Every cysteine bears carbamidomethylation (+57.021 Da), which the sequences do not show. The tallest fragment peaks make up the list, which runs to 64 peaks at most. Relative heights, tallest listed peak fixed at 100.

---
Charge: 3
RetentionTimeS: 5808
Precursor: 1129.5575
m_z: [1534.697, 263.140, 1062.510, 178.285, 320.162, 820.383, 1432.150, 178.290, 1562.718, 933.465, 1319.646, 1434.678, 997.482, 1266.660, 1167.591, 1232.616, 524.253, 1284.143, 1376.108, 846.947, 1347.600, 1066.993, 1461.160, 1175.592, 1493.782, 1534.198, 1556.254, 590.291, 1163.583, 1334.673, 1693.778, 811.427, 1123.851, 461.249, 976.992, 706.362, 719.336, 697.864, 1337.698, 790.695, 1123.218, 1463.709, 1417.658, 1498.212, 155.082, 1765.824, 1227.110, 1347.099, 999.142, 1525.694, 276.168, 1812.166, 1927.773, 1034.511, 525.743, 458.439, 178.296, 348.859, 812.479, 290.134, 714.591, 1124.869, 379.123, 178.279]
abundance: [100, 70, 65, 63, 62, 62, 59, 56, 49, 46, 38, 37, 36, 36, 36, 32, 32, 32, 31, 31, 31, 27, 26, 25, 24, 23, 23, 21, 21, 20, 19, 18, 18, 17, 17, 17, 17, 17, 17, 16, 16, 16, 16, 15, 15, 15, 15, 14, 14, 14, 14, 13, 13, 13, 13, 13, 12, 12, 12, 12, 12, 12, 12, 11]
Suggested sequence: KMDAFIQYGIVAGVQAMQDSGLEITEENATR via the M+1 peak (confidence 90%)
Chemical formula: C145H233N39O50S2; Intensity explained: 39%; Source protein: 3-oxoacyl-[acyl-carrier-protein] synthase 2 (fabF, P0AAI7); Species: Escherichia coli; Order taken from the database: K1-I6, Q7-Y8, G9-I10, M17-Q18, N28-A29, T30-R31
Ions assigned: 1062.510 is y9; 820.383 is y7; 933.465 is y8; 1319.646 is y12; 1434.678 is y13; 997.482 is b8; 1266.660 is b11; 1167.591 is b10; 1232.616 is y11; 846.947 is b16++; 1175.592 is y10; 1493.782 is b14; 590.291 is y5; 1693.778 is y15; 811.427 is b15++; 461.249 is y4; 706.362 is b6; 719.336 is y6; 697.864 is b13++; 1337.698 is b12; 1123.218 is precursor-H2O+++; 1417.658 is y13-NH3; 1227.110 is b23++; 276.168 is y2

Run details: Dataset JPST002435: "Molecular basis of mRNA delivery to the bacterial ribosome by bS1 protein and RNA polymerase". The material is from Escherichia coli. Sample conditions: fraction: peptide SEC fraction 6. The proteins had been digested by trypsin. Acquired on Orbitrap Fusion Lumos with HCD.